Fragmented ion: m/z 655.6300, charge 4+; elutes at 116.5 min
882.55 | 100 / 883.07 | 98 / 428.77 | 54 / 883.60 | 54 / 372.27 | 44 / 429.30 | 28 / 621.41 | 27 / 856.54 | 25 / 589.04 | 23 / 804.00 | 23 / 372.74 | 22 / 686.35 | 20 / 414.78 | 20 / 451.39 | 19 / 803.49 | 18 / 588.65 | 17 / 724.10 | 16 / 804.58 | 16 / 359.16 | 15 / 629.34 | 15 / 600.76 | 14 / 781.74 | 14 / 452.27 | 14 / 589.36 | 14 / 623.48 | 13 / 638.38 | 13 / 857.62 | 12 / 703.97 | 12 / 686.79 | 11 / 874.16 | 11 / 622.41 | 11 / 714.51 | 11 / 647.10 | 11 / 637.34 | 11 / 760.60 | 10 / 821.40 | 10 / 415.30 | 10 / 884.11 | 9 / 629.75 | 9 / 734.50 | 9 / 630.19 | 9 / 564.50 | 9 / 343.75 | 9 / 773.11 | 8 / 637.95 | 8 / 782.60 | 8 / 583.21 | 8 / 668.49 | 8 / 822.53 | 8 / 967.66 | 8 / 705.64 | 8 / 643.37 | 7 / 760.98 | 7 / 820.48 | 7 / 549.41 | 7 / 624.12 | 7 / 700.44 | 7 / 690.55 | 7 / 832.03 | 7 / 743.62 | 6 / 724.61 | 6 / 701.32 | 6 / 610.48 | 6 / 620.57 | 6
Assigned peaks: 451.39 is y1 +K[+304.2071] | 564.50 is y2 +L | 621.41 is y3 +G | 734.50 is y4 +L | 821.40 is y5 +S | 703.97 is y10++ | 760.60 is y11++ +L | 882.55 is y13++ +PF | 967.66 is y15++ +GI | 549.41 is b2 +[+304.2071]-FP | 686.35 is b3 +H | 343.75 is b3++ | 372.27 is b4++ +G | 856.54 is b5 +I | 428.77 is b5++ | 643.37 is b9++ | 700.44 is b10++ +D | 803.49 is y5-H2O | 622.41 is y3 isotope | 857.62 is b5 isotope
ID: [+304.2071]-FPHGIPFLADYVHSLGLK[+304.2071]
Confidence: 99%
Close rivals: nothing close
Modified residues: a TMTpro tag on the N-terminus and a TMTpro tag on K18
Molecular formula: C114[13C]14H193N25[15N]4O29
Error: +1.5 ppm
Share of listed intensity explained: 39%
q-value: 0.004
Neutral mass: 2618.491 Da

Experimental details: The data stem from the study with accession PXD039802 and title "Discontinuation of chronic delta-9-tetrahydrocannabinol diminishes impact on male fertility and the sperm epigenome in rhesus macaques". Sample organism: Macaca mulatta. The sample: run type: fraction series; material: seminal fluid; mixed conditions: pre-THC, moderate THC, heavy THC and post-discontinuation samples plus pooled reference. Digestion protease: trypsin. Run on Orbitrap Fusion. MS2 resolution: low (0.5 m/z tolerance).